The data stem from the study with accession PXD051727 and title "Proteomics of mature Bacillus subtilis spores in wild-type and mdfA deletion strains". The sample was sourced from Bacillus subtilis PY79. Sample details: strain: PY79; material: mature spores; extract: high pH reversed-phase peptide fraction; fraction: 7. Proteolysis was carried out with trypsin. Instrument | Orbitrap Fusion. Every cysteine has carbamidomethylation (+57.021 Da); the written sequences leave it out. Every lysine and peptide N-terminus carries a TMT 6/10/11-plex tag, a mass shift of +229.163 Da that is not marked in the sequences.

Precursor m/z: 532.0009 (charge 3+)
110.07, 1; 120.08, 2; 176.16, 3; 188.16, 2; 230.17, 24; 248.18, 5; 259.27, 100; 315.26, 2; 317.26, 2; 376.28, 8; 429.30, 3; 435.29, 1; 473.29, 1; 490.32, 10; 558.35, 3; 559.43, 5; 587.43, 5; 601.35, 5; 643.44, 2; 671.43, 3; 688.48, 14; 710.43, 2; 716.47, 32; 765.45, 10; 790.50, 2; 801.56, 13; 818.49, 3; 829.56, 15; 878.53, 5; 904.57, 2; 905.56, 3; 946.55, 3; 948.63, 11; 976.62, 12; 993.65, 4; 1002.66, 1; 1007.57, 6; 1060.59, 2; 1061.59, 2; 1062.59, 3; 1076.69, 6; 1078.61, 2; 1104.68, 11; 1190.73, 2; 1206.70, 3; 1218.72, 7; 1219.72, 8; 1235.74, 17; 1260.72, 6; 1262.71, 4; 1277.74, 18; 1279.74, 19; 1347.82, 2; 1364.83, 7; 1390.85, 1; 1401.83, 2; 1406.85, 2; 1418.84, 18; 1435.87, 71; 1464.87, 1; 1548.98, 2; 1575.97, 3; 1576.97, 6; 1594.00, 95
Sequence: KELFQNK
Estimated probability: 99%
Other candidates: none found
Molecular formula: C65[13C]12H127N14[15N]3O18
Calculated monoisotopic mass: 1592.9859 Da
Mass error: -3.1 ppm
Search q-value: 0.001
Residues the ladder does not order: none
Identified fragments: imm(F) 120.08 | tag ion 230.17 | y1 376.28 | y2-NH3 473.29 | y2 490.32 | a1 559.43 | b1 587.43 | y3-NH3 601.35 | a2 688.48 | b2 716.47 | y4 765.45 | a3 801.56 | b3 829.56 | y5 878.53 | a4 948.63 | b4 976.62 | y6 1007.57 | a5 1076.69 | b5 1104.68 | a6 1190.73 | b6 1218.72 | b6 M+1 1219.72 | precursor 1594.00